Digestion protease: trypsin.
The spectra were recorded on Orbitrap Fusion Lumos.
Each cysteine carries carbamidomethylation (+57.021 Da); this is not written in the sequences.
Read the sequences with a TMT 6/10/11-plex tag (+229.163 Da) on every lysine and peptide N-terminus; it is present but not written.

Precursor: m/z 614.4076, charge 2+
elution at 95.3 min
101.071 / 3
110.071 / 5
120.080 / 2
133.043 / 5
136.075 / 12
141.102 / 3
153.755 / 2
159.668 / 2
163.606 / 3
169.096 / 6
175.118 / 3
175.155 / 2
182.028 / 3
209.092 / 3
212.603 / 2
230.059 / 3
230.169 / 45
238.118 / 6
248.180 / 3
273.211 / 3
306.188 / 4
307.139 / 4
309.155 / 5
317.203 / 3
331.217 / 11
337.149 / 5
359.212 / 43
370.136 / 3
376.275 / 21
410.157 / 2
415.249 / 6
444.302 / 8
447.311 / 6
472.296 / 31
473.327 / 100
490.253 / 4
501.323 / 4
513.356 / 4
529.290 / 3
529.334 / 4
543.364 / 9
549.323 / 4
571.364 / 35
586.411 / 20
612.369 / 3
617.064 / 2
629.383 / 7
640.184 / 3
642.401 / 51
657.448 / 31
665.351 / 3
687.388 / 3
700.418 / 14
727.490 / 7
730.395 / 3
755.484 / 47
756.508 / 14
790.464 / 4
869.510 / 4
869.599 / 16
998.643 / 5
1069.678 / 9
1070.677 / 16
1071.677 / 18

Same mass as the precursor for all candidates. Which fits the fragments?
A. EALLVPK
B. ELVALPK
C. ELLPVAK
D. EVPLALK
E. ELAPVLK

Choice B (ELVALPK). Totals of matched b and y ions: 5 for A, 10 for B, 6 for C, 3 for D and 5 for E.

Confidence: very strong
Peak annotations: 376.28: y1; 473.33: y2; 586.41: y3; 657.45: y4; 869.60: y6; 359.21: b1; 472.30: b2; 571.36: b3; 642.40: b4; 755.48: b5; 331.22: a1; 444.30: a2; 543.36: a3; 727.49: a5; 230.17: tag ion